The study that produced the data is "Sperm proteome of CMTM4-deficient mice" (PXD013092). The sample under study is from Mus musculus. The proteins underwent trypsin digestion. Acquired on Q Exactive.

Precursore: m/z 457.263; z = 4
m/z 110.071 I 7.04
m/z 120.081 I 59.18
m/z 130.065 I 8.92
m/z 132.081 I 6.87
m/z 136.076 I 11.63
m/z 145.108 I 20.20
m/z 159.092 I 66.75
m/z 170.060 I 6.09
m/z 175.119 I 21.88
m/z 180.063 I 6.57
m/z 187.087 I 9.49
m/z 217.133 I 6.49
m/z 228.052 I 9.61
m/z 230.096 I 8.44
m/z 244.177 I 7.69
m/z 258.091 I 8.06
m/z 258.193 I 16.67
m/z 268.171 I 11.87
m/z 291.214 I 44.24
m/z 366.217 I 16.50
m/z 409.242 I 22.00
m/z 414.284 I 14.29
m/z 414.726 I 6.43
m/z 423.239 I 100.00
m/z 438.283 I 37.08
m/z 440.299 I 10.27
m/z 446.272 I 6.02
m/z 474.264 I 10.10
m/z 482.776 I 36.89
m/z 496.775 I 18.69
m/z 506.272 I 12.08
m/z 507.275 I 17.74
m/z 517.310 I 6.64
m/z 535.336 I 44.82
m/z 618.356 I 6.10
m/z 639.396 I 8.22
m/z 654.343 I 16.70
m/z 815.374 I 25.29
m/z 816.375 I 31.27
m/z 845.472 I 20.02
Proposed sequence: [iTRAQ4plex]-K[iTRAQ4plex]EANNFLWPFK[iTRAQ4plex], near certain, 99%
Elemental formula: C80[13C]9H132N19[15N]3O19; Calculated monoisotopic mass: 1825.0252 Da; Cleavages seen: 6 of 10; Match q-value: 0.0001; Precursor neutral mass: 1825.023 Da; Cleavage: one end was not made by the enzyme
Fragment assignments:
m/z 110.071 I 7.04 (?)
m/z 120.081 I 59.18 (imm(F))
m/z 130.065 I 8.92 (?)
m/z 132.081 I 6.87 (?)
m/z 136.076 I 11.63 (?)
m/z 145.108 I 20.20 (intact tag)
m/z 159.092 I 66.75 (imm(W))
m/z 170.060 I 6.09 (?)
m/z 175.119 I 21.88 (?)
m/z 180.063 I 6.57 (?)
m/z 187.087 I 9.49 (?)
m/z 217.133 I 6.49 (?)
m/z 228.052 I 9.61 (?)
m/z 230.096 I 8.44 (?)
m/z 244.177 I 7.69 (?)
m/z 258.091 I 8.06 (?)
m/z 258.193 I 16.67 (?)
m/z 268.171 I 11.87 (y3++)
m/z 291.214 I 44.24 (y1)
m/z 366.217 I 16.50 (b4++)
m/z 409.242 I 22.00 (y5-NH3++)
m/z 414.284 I 14.29 (?)
m/z 414.726 I 6.43 (b5-NH3++)
m/z 423.239 I 100.00 (b5++)
m/z 438.283 I 37.08 (y2)
m/z 440.299 I 10.27 (?)
m/z 446.272 I 6.02 (?)
m/z 474.264 I 10.10 (?)
m/z 482.776 I 36.89 (y6-NH3++)
m/z 496.775 I 18.69 (b6++)
m/z 506.272 I 12.08 (?)
m/z 507.275 I 17.74 (?)
m/z 517.310 I 6.64 (?)
m/z 535.336 I 44.82 (y3)
m/z 618.356 I 6.10 (?)
m/z 639.396 I 8.22 (?)
m/z 654.343 I 16.70 (?)
m/z 815.374 I 25.29 (?)
m/z 816.375 I 31.27 (?)
m/z 845.472 I 20.02 (b5)